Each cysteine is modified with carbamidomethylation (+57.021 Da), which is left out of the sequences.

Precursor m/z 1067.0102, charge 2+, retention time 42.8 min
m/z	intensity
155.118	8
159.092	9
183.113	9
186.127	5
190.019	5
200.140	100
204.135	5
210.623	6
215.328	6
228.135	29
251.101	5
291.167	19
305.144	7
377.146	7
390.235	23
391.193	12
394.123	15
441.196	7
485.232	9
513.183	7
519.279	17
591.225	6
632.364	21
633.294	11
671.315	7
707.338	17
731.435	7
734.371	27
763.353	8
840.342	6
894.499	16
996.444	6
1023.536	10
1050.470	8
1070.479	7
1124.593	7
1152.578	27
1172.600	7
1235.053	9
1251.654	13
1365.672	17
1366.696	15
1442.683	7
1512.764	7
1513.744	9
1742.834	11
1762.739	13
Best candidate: NIYDDFNVEEYVLEVSGK, very high
PTMs: none | Chemical formula: C96H141N21O34 | Precursor mass error: +5.1 ppm | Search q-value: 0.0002
Matched peaks:
- a2, 200.140
- y2, 204.135
- b2, 228.135
- y3, 291.167
- DFN internal, 377.146
- y4, 390.235
- b3, 391.193
- YDD internal, 394.123
- y5, 519.279
- y6, 632.364
- y7, 731.435
- y8, 894.499
- y9, 1023.536
- y10, 1152.578
- y11, 1251.654
- y13, 1512.764
- y15, 1742.834

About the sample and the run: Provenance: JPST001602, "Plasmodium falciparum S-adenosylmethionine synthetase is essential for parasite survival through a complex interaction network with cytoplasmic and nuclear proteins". Digestion protease: trypsin. Tandem mass spectra were obtained by HCD.